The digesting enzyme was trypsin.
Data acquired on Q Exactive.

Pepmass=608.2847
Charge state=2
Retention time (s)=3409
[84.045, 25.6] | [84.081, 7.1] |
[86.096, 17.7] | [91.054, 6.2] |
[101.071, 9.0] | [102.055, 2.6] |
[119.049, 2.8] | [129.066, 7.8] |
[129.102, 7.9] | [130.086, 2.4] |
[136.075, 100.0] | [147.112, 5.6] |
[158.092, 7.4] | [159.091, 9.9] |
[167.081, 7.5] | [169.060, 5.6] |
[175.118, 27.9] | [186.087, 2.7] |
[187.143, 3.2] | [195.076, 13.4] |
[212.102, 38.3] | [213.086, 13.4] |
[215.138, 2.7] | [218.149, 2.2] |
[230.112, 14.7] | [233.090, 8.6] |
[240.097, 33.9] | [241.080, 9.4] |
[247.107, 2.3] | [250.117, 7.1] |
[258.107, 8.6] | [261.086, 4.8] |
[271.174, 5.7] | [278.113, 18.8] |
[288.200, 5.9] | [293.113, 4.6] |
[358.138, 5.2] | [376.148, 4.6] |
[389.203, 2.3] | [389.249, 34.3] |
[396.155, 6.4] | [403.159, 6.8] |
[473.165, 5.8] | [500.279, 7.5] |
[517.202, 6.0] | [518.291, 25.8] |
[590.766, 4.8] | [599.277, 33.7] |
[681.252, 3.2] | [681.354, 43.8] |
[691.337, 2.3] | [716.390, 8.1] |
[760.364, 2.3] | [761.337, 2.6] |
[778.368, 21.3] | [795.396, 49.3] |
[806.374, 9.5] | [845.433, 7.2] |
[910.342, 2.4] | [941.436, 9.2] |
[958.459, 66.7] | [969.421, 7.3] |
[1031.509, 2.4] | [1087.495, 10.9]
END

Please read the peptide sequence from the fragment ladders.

The precursor is at m/z 608.2847, its charge is 2+, and its neutral mass is 1214.555 Da.

Here is the y series, read from the C-terminus and starting from water plus a proton (19.018):
y1 175.118: +156.100 = R
y2 288.200: +113.082 = L/I
y3 389.249: +101.049 = T
y4 518.291: +129.042 = E
y5 681.354: +163.063 = Y
y6 795.396: +114.042 = N
y7 958.459: +163.063 = Y
y8 1087.495: +129.036 = E
Spacing between the final y ion and MH+: 128.07 = Q

The matching peptide is QEYNYETLR; 1214.557 Da is its calculated mass. The masses do not tell L from I, so that choice is not read from the ladders.

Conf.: 99%
Peak annotations: 84.045 is immonium E-H2O, 86.096 is immonium L/I, 101.071 is a1, 102.055 is immonium E, 136.075 is immonium Y, 158.092 is y1-NH3, 175.118 is y1, 187.143 is int TL-CO, 215.138 is int TL, 230.112 is a2, 240.097 is b2-H2O, 241.080 is b2-NH3, 250.117 is int YN-CO, 258.107 is b2, 271.174 is y2-NH3, 278.113 is int YN, 288.200 is y2, 293.113 is int EY, 389.249 is y3, 403.159 is b3-H2O, 500.279 is y4-H2O, 517.202 is b4-H2O, 518.291 is y4, 599.277 is precursor-H2O^2, 681.252 is b5-NH3, 681.354 is y5, 778.368 is y6-NH3, 795.396 is y6, 941.436 is y7-NH3, 958.459 is y7, 1087.495 is y8